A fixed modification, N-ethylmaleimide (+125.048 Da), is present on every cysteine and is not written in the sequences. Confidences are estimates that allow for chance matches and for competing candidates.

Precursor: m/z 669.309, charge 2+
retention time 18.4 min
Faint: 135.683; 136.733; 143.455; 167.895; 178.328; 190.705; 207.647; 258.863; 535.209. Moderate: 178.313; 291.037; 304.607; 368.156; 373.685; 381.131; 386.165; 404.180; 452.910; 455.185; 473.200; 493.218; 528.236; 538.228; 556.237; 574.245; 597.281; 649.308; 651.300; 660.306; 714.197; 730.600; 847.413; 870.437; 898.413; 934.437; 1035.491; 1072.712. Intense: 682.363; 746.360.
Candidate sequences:
1) SGTGTSTPGVGGM[+15.9949]GR (prob. 0.99)
PTMs: oxidation on M13; Elemental formula: C51H88N18O22S; Explained intensity: 64%; Bond coverage: 7 of 14; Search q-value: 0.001; Order taken from the database: S1-G2, T3-G4, G9-V10, G11-R15
Labelled peaks:
y5 493.218
y7 649.308
y8 746.360
y8++ 373.685
y9 847.413
y10 934.437
y11 1035.491
y13++ 597.281
b5 404.180
y8-CH4SO 682.363
y10-CH4SO 870.437
b5-H2O 386.165
b6-H2O 473.200
b7-H2O 574.245
p-H2O++ 660.306

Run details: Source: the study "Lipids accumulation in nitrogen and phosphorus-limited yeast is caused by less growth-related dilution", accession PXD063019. The study's record names Yarrowia lipolytica and Rhodotorula toruloides. Experimental condition: strain: IFO0880; material: cells; method: label-free data-dependent acquisition, Orbitrap Fusion Lumos. For digestion, trypsin was used. Which fragmentation method? HCD.